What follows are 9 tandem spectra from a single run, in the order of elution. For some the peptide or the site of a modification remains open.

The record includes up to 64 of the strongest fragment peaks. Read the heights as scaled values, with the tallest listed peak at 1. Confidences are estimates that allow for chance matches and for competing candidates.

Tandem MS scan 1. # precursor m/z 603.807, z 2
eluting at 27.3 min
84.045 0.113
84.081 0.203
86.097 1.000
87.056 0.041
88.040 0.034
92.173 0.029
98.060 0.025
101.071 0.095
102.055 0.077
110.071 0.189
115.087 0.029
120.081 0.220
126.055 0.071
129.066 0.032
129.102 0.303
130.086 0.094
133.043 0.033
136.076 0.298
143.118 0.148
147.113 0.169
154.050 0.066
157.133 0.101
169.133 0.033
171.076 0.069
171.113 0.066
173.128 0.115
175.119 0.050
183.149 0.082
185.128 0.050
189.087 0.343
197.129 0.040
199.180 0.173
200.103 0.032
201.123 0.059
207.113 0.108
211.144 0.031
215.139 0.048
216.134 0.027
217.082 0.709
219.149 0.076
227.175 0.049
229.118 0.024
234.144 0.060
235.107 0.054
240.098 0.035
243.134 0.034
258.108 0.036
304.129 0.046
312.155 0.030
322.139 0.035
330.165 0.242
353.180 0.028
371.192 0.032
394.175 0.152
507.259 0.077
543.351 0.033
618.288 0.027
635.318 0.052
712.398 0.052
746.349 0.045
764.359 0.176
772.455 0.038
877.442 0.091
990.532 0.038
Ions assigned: 147.113 y1; 234.144 y2; 394.175 y3; 507.259 y4; 635.318 y5; 764.359 y6; 877.442 y7; 990.532 y8; 217.082 b2; 330.165 b3; 129.102 y1-H2O; 130.086 y1-NH3; 216.134 y2-H2O; 618.288 y5-NH3; 746.349 y6-H2O; 312.155 b3-H2O; 189.087 a2; 199.180 int LI-CO; 215.139 int EL-CO; 227.175 int LI; 240.098 int EQ-H2O; 243.134 int EL; 258.108 int EQ; 353.180 int IEQ-H2O; 371.192 int IEQ; 84.045 imm E-H2O; 84.081 imm K-NH3; 86.097 imm L/I; 101.071 imm Q; 102.055 imm E; 133.043 imm C(cam)
ID: SELIEQLC[Carbamidomethyl]SK
Estimated probability: 99%

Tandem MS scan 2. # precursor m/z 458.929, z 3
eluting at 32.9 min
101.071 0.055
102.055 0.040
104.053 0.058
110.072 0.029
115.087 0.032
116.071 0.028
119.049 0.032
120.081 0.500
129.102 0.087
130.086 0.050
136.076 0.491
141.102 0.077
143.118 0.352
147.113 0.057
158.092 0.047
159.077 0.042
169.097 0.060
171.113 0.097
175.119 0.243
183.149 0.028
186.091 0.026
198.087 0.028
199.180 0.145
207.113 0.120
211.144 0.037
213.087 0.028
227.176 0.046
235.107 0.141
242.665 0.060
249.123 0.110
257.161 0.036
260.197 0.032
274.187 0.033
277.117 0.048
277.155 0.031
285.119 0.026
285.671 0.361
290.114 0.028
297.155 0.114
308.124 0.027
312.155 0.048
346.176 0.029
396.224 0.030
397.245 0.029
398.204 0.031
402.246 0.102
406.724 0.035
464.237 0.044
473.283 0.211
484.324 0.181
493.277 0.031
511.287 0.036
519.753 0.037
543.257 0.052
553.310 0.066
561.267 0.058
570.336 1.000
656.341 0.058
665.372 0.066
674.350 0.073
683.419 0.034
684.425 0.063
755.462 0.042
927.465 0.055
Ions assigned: 175.119 y1; 274.187 y2; 402.246 y3; 473.283 y4; 570.336 y5; 285.671 y5 2+; 683.419 y6; 227.176 b2; 158.092 y1-NH3; 257.161 y2-NH3; 553.310 y5-NH3; 277.155 y5-NH3 2+; 511.287 b6-H2O; 674.350 b7-H2O; 199.180 a2; 141.102 int PA-CO; 143.118 int LG-CO; 159.077 int GT; 169.097 int PA; 171.113 int LG; 183.149 int LP-CO; 211.144 int LP; 290.114 int GSY-H2O; 297.155 int PAQ; 308.124 int GSY; 396.224 int PAQV; 101.071 imm Q; 136.076 imm Y
ID: ILGTGSYLPAQVR
Estimated probability: 99%

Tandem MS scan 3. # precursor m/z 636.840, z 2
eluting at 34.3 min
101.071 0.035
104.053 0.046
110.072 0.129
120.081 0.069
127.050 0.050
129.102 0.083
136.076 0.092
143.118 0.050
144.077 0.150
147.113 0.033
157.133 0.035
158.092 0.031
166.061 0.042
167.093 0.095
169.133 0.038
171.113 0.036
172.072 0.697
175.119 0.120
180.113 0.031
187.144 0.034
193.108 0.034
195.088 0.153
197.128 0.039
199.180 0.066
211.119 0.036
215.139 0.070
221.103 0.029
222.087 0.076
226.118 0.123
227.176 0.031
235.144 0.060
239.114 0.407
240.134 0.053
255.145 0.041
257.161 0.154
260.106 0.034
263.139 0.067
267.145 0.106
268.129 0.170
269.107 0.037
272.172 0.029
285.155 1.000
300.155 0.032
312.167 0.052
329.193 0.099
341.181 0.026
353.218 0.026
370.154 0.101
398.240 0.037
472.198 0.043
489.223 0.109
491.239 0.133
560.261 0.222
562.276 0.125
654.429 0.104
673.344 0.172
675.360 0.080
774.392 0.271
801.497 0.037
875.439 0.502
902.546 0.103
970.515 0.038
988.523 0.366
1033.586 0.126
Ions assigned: 175.119 y1; 272.172 y2; 329.193 y3; 489.223 y4; 560.261 y5; 673.344 y6; 774.392 y7; 875.439 y8; 988.523 y9; 172.072 b2; 285.155 b3; 398.240 b4; 158.092 y1-NH3; 255.145 y2-NH3; 312.167 y3-NH3; 472.198 y4-NH3; 970.515 y9-H2O; 267.145 b3-H2O; 268.129 b3-NH3; 144.077 a2; 257.161 a3; 143.118 int GL-CO; 171.113 int GL; 187.144 int LT-CO; 197.128 int LT-H2O; 199.180 int LL-CO; 215.139 int LT; 227.176 int LL
ID: NGLLTTLAC[Carbamidomethyl]GPR
Estimated probability: 99%

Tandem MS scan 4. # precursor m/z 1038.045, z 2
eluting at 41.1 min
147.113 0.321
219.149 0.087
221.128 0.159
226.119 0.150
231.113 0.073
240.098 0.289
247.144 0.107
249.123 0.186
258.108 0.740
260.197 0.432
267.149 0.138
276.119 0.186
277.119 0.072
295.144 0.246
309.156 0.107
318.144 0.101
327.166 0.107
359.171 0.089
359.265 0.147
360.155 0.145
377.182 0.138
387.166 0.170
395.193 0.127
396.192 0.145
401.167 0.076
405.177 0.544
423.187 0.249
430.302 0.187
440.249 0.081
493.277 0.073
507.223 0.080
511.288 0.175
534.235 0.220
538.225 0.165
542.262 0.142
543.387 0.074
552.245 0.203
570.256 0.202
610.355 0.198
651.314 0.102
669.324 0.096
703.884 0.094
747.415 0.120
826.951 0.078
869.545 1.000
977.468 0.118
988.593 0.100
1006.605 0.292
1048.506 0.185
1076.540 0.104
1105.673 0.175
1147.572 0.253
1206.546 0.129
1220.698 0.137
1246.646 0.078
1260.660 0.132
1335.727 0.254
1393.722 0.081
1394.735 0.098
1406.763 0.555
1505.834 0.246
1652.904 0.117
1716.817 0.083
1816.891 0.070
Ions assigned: 147.113 y1; 260.197 y2; 359.265 y3; 430.302 y4; 543.387 y5; 869.545 y8; 1006.605 y9; 1105.673 y10; 1220.698 y11; 1335.727 y12; 1406.763 y13; 703.884 y13 2+; 1505.834 y14; 1652.904 y15; 826.951 y15 2+; 276.119 b3; 423.187 b4; 570.256 b5; 669.324 b6; 1206.546 b11; 1716.817 b16; 988.593 y9-H2O; 258.108 b3-H2O; 405.177 b4-H2O; 552.245 b5-H2O; 651.314 b6-H2O; 395.193 a4; 542.262 a5; 219.149 int FV-CO; 221.128 int TF-CO; 226.119 int PQ; 231.113 int TF-H2O; 247.144 int FV; 249.123 int TF; 267.149 int FF-CO; 295.144 int FF; 309.156 int PQT-H2O; 327.166 int PQT; 396.192 int TFF; 401.167 int VADD; 440.249 int PQTL; 511.288 int PQTLA; 610.355 int PQTLAV
ID: SSTFFVADDVHPQTLAVIK
Estimated probability: 99%

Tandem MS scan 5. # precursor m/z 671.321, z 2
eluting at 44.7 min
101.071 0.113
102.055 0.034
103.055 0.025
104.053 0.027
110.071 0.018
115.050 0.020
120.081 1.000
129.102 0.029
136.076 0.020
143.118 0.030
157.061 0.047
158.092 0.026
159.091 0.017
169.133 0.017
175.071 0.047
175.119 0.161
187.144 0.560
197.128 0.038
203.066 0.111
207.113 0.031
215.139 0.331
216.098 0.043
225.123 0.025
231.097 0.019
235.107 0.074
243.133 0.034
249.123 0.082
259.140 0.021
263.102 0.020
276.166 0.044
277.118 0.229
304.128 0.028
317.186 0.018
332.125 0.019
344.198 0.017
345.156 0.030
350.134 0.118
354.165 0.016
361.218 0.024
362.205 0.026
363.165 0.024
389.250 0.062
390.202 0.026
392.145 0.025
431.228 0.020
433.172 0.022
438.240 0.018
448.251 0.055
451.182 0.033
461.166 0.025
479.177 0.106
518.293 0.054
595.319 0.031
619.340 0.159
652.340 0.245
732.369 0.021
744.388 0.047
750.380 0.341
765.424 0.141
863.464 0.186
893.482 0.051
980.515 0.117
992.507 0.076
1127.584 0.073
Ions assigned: 175.119 y1; 276.166 y2; 389.250 y3; 518.293 y4; 619.340 y5; 750.380 y6; 863.464 y7; 992.507 y8; 203.066 b2; 350.134 b3; 479.177 b4; 158.092 y1-NH3; 259.140 y2-NH3; 732.369 y6-H2O; 332.125 b3-H2O; 461.166 b4-H2O; 175.071 a2; 451.182 a4; 225.123 int EI-H2O; 231.097 int TE; 235.107 int DF-CO; 243.133 int EI; 249.123 int FE-CO; 263.102 int DF; 277.118 int FE; 390.202 int FEI; 392.145 int DFE; 102.055 imm E; 104.053 imm M; 120.081 imm F
ID: SDFEIMTELTR
Estimated probability: 99%
Apparently also in the isolation window: TLFSQLGFSSVR [z=2] - 215.139 b2; 361.218 y3; 362.205 b3; 448.251 y4; 595.319 y5; 652.340 y6; 765.424 y7; 893.482 y8; 980.515 y9; 1127.584 y10

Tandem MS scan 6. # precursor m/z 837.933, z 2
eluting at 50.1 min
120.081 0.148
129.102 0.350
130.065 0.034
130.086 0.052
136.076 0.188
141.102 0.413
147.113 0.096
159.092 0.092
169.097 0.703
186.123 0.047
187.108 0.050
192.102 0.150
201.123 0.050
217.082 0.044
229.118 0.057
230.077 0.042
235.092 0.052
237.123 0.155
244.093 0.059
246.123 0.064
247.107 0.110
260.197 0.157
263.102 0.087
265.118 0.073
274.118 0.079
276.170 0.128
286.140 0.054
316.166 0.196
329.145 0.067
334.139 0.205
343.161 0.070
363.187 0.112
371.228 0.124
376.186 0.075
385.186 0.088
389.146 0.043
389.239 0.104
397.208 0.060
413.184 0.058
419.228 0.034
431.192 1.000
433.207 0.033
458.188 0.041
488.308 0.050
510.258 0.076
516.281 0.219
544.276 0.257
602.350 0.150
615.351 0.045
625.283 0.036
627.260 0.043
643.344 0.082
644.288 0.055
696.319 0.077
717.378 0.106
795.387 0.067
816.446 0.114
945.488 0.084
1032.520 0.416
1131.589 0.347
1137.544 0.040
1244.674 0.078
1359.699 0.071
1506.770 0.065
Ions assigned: 147.113 y1; 260.197 y2; 389.239 y3; 488.308 y4; 602.350 y5; 717.378 y6; 816.446 y7; 945.488 y8; 1032.520 y9; 1131.589 y10; 1244.674 y11; 1359.699 y12; 1506.770 y13; 169.097 b2; 316.166 b3; 431.192 b4; 544.276 b5; 643.344 b6; 129.102 y1-H2O; 130.086 y1-NH3; 371.228 y3-H2O; 413.184 b4-H2O; 141.102 a2; 516.281 a5; 615.351 a6; 187.108 int VS; 201.123 int DI-CO; 217.082 int SE; 229.118 int DI; 230.077 int DN; 263.102 int FD; 329.145 int VDN; 334.139 int AFD; 343.161 int NVE; 376.186 int FDI; 458.188 int EVDN; 120.081 imm F
ID: PAFDIVSEVDNVELK
Estimated probability: 99%

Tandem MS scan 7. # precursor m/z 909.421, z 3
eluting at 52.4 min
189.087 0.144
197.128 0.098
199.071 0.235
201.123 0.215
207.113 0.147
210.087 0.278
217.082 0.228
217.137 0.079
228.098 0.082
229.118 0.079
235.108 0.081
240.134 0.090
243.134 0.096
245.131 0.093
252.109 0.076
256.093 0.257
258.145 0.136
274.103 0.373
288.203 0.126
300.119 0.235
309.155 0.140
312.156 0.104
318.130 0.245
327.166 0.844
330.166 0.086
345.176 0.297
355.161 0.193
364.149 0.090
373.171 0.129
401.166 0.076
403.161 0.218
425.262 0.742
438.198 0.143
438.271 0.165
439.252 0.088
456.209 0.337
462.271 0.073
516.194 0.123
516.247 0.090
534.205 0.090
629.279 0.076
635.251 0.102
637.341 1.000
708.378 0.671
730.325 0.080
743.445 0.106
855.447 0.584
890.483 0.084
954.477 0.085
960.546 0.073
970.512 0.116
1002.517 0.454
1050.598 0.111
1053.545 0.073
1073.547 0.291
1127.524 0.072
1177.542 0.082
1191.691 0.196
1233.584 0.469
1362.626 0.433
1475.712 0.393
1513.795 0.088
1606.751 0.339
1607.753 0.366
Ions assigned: 288.203 y2; 425.262 y3; 637.341 y5; 708.378 y6; 855.447 y7; 1002.517 y8; 1073.547 y9; 1233.584 y10; 1362.626 y11; 1475.712 y12; 1606.751 y13; 1177.542 y20 2+; 217.082 b2; 274.103 b3; 373.171 b4; 199.071 b2-H2O; 256.093 b3-H2O; 355.161 b4-H2O; 456.209 b5-H2O; 189.087 a2; 345.176 a4; 201.123 int VT; 217.137 int IM-CO; 229.118 int DI; 240.134 int GVT-H2O; 243.134 int LE; 245.131 int IM; 258.145 int GVT; 300.119 int TSE-H2O; 312.156 int TDI-H2O; 318.130 int TSE; 330.166 int TDI; 403.161 int LEC[Carbamidomethyl]; 534.205 int MLEC[Carbamidomethyl]; 1607.753 y13 13C
ID: ESGVTSETTDIMLEC[Carbamidomethyl]AFFAPDHIR
Estimated probability: 99%

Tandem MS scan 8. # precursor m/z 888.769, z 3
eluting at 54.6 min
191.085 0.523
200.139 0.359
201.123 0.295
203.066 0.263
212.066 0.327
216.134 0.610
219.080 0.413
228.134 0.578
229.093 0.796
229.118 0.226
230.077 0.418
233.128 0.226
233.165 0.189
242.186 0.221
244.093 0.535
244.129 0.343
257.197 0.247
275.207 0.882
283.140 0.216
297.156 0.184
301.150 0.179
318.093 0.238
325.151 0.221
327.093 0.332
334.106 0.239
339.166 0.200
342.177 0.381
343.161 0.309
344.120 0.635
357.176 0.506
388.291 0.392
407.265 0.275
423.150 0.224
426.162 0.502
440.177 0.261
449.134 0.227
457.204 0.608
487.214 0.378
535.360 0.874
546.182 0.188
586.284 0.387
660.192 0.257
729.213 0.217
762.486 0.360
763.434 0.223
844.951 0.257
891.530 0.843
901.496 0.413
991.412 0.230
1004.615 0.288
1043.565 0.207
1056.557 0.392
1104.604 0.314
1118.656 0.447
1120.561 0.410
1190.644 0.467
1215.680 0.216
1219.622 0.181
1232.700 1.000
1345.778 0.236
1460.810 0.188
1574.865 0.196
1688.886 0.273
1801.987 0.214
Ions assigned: no assignments
ID: no peptide assigned

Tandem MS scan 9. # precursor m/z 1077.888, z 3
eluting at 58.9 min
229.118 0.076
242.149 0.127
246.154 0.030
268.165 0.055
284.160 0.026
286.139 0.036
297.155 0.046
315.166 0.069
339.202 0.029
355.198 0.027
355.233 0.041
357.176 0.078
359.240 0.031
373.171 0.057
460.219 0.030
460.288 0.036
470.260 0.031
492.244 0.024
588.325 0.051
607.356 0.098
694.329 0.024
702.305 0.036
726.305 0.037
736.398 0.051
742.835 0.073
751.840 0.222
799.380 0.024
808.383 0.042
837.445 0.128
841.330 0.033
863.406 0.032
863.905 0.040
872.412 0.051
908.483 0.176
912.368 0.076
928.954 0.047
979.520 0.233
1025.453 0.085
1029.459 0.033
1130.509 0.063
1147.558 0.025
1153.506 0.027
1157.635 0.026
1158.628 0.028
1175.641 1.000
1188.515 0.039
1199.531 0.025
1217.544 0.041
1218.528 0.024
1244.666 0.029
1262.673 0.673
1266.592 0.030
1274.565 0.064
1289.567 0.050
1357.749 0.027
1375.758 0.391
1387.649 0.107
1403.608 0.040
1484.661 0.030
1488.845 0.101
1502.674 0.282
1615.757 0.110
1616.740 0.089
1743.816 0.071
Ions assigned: 246.154 y2; 359.240 y3; 460.288 y4; 607.356 y5; 736.398 y6; 837.445 y7; 908.483 y8; 979.520 y9; 1175.641 y11; 588.325 y11 2+; 1262.673 y12; 1375.758 y13; 1488.845 y14; 315.166 b3; 1029.459 b9; 1130.509 b10; 1217.544 b11; 1274.565 b12; 1387.649 b13; 694.329 b13 2+; 1502.674 b14; 751.840 b14 2+; 1615.757 b15; 808.383 b15 2+; 1743.816 b16; 872.412 b16 2+; 928.954 b17 2+; 1157.635 y11-H2O; 1244.666 y12-H2O; 1357.749 y13-H2O; 297.155 b3-H2O; 460.219 b4-H2O; 1199.531 b11-H2O; 1484.661 b14-H2O; 742.835 b14-H2O 2+; 799.380 b15-H2O 2+; 863.406 b16-H2O 2+; 863.905 b16-NH3 2+; 229.118 int LD; 242.149 int IQ; 268.165 int PVA; 284.160 int SPV; 286.139 int GLD; 339.202 int PVAA; 355.198 int SPVA; 355.233 int IQI; 357.176 int DIQ; 373.171 int SGLD; 470.260 int LDIQ; 492.244 int NTYL
ID: VNTYLADHDTSGLDIQILSPVAATEFTLAR
Estimated probability: 99%

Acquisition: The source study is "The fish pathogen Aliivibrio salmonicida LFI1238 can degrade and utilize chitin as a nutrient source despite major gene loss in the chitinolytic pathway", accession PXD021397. The sample material stems from Aliivibrio salmonicida LFI1238. Digestion: trypsin. The instrument was Q Exactive, and the fragmentation method was HCD.